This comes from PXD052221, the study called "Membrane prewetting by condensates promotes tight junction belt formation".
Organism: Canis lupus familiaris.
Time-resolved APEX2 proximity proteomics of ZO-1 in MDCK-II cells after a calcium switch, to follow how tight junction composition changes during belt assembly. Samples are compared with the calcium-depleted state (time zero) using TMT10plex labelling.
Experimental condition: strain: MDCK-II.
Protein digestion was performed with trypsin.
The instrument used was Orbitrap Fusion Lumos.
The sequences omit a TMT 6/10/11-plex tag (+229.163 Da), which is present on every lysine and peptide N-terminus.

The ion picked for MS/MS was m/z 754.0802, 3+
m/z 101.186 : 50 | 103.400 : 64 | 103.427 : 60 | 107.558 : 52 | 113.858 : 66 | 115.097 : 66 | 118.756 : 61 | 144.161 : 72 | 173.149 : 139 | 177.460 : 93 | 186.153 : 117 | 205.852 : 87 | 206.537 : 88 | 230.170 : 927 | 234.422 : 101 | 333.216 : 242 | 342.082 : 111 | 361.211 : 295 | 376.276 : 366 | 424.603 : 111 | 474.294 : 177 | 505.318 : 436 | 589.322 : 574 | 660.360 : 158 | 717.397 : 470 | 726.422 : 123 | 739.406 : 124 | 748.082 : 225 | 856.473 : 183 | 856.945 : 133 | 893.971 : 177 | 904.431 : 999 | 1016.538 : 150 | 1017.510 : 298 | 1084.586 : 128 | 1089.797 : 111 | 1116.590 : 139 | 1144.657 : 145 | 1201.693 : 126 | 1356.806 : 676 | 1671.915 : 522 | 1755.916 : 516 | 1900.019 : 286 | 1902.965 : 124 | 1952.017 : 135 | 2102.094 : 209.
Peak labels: 376.276: y1 +K; 505.318: y2 +E; 717.397: y4 +PD; 1144.657: y8; 1356.806: y10 +IV; 1671.915: y13 +AED; 893.971: y14++ +D; 1900.019: y15 +L; 361.211: b1 +M; 474.294: b2 +L; 589.322: b3 +D; 660.360: b4 +A; 904.431: b6 +ED; 1017.510: b7 +I; 1116.590: b8 +V; 1755.916: b14; 856.473: y5-NH3; 333.216: a1; 748.082: p-H2O+++; 230.170: tag ion
Candidates, best first: {"MLDAEDIVGTLRPDEK": 0.99}
Error: +0.1 ppm; From protein: Actinin alpha 4 (ACTN4, A0A8C0N6D7); Protein positions: 240-255; Organism: Canis lupus; Neutral mass: 2259.219 Da